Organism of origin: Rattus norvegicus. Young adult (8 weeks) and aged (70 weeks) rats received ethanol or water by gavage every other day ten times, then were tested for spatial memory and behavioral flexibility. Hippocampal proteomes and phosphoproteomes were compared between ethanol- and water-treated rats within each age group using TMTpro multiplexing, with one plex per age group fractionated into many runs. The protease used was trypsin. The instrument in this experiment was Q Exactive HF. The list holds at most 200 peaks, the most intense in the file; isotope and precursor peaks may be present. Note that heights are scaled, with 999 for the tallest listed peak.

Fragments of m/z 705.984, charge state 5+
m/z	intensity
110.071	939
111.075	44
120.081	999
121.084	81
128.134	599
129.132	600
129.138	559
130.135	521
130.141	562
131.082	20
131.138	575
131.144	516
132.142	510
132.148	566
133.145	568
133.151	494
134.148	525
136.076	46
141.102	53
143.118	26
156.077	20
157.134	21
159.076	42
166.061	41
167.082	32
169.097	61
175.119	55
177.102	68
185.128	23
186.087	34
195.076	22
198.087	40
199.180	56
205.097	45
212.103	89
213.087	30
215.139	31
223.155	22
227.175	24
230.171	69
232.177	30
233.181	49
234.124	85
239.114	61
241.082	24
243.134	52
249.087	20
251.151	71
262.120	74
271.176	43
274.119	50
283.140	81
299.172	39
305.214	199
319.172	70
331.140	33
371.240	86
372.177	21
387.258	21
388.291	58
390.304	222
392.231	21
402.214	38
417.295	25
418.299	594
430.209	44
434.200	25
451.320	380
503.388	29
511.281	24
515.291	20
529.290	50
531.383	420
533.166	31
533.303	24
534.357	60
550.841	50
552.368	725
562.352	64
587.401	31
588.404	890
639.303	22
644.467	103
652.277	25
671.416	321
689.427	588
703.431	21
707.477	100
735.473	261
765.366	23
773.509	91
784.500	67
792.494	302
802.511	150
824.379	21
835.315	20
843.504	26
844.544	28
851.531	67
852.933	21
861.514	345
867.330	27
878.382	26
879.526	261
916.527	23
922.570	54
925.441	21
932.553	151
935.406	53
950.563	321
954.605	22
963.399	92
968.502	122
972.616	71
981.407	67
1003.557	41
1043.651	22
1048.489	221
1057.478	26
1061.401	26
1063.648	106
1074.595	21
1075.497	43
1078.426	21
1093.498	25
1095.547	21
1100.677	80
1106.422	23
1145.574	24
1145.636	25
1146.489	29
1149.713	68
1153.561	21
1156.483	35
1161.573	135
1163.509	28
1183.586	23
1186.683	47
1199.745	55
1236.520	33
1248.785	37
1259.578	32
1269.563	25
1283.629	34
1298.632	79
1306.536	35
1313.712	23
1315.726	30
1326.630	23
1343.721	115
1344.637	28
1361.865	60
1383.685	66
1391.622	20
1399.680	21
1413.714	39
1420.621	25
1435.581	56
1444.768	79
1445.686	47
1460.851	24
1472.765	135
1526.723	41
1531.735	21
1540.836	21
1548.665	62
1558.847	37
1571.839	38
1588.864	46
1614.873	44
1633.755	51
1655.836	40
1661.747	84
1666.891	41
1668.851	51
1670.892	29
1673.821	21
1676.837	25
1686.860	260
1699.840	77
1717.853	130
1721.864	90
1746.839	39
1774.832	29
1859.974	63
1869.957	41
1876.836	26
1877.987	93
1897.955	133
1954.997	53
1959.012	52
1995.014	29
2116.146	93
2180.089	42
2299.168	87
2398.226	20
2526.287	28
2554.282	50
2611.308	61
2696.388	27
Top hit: [+304.2071]-IIGFGSALLEEVDPNPANFVGAGIIHTK[+304.2071], carrying a calcium ion in place of two protons (+37.947 Da) at an undetermined site - 0.90
Protein match: AP-2 complex subunit alpha-2 (Ap2a2, P18484)
Protein's organism: Rattus norvegicus
Precursor neutral mass: 3524.884 Da
Identified fragments: 451.320 = y1+ +K[+304.2071]; 552.368 = y2+ +T; 689.427 = y3+ +H; 802.511 = y4+ +I; 972.616 = y6+ +GI; 1043.651 = y7+ +A; 1100.677 = y8+ +G; 550.841 = y8++; 1199.745 = y9+ +V; 1460.851 = y11+ +NF; 418.299 = b1+ +[+304.2071]-I; 531.383 = b2+ +I; 588.404 = b3+ +G; 735.473 = b4+ +F; 792.494 = b5+ +G; 879.526 = b6+ +S; 950.563 = b7+ +A; 1063.648 = b8+ +L; 1343.721 = b10+ +LE[+37.9469]; 1472.765 = b11+ +E; 1571.839 = b12+ +V; 1686.860 = b13+ +D; 1897.955 = b15+ +PN; 1995.014 = b16+ +P; 2180.089 = b18+ +AN; 2554.282 = b22+; 2611.308 = b23+ +G; 534.357 = y2-H2O+; 671.416 = y3-H2O+; 784.500 = y4-H2O+; 954.605 = y6-H2O+; 861.514 = b6-H2O+; 932.553 = b7-H2O+; 1668.851 = b13-H2O+; 390.304 = a1+; 503.388 = a2+; 707.477 = a4+; 851.531 = a6+; 922.570 = a7+; 1315.726 = a10+; 1444.768 = a11+; 1869.957 = a15+; 2526.287 = a22+; 131.082 = internal-SA-CO; 141.102 = internal-PA-CO; 157.134 = internal-AL-CO; 159.076 = internal-SA; 169.097 = internal-PA; 177.102 = internal-GF-CO; 185.128 = internal-AL; 186.087 = internal-AN; 199.180 = internal-LL-CO; 205.097 = internal-GF; 212.103 = internal-PN; 213.087 = internal-DP; 223.155 = internal-IH-CO; 227.175 = internal-LL; 234.124 = internal-NF-CO; 239.114 = internal-HT; 251.151 = internal-IH; 262.120 = internal-NF; 283.140 = internal-NPA; 299.172 = internal-GAGI; 430.209 = internal-PANF; 110.071 = imm H; 120.081 = imm F; 305.214 = whole tag; 128.134 = reporter ion; 129.132 = reporter ion; 129.138 = reporter ion; 130.135 = reporter ion; 130.141 = reporter ion; 131.138 = reporter ion; 131.144 = reporter ion; 132.142 = reporter ion; 132.148 = reporter ion; 133.145 = reporter ion; 133.151 = reporter ion; 134.148 = reporter ion; 111.075 = imm H iso1; 121.084 = imm F iso1